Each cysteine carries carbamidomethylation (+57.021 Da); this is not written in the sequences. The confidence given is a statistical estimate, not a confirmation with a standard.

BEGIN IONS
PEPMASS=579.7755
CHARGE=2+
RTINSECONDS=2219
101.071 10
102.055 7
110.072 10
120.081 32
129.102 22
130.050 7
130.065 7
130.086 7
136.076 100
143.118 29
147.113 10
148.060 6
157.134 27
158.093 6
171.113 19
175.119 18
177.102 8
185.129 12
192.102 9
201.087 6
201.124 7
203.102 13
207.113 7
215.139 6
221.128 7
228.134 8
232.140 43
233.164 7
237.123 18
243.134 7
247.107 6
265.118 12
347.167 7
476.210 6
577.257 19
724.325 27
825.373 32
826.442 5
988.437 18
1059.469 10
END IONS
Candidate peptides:
1. VAYTFTEDGR (firm, 99%)
Elemental formula: C51H75N13O18
Calculated monoisotopic mass: 1157.5353 Da
Precursor mass error: +1.0 ppm
Intensity explained: 66%
Cleavages seen: 9 of 9
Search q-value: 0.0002
Protein match: Large ribosomal subunit protein uL24 (rplX, Q31L18)
Neutral mass: 1157.536 Da
Fragment annotation: 136.076 imm. Y, 232.140 y2, 120.081 imm. F, 825.373 y7, 143.118 a2, 724.325 y6, 577.257 y5, 171.113 b2, 175.119 y1, 988.437 y8, 237.123 int(YT-CO), 265.118 int(YT), 1059.469 y9, 347.167 y3, 102.055 imm. E, 476.210 y4, 247.107 int(YT-H2O), 158.093 y1-NH3

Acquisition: Biological source: Synechococcus elongatus PCC 7942 = FACHB-805. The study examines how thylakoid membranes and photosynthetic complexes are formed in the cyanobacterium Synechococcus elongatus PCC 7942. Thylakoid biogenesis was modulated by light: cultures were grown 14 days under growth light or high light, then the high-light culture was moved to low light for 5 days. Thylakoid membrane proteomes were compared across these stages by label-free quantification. The sample: strain: PCC 7942; material: isolated thylakoid membranes; genotype: wild type; medium: BG11; treatment: growth light (40 µmol photons m-2 s-1); time: 14 days. The digest was prepared with trypsin. Instrument used: Q Exactive.